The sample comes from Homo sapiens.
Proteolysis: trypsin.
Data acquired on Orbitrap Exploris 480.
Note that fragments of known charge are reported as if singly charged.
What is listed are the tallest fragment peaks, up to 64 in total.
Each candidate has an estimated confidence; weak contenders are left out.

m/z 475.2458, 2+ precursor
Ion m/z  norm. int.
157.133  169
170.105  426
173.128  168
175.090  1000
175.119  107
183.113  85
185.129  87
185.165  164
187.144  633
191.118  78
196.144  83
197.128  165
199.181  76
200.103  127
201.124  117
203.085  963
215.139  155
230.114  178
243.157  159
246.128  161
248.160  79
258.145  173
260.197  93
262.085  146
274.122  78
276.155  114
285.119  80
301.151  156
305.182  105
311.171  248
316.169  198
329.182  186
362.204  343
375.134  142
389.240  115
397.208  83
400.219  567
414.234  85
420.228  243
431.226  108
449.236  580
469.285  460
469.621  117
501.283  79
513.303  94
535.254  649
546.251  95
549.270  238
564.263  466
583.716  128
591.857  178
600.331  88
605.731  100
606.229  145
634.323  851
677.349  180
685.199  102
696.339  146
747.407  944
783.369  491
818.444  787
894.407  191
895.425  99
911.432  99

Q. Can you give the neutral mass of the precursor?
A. (m/z − 1.00728) × 2 = 948.477 Da.

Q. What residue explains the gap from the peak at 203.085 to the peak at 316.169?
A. Subtraction gives 113.084, which matches the residue mass of leucine or isoleucine (L/I) (113.084).

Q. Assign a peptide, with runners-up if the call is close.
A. MALVN[Deamidated]C[Carbamidomethyl]LK
Estimated probability: 0.99
Other contenders: none

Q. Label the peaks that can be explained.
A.
  175.090 a(2)
  203.085 b(2)
  260.197 y(2)
  316.169 b(3)
  375.134 int(VN[Deamidated]C[Carbamidomethyl])
  420.228 y(3)
  535.254 y(4)
  634.323 y(5)
  747.407 y(6)
  818.444 y(7)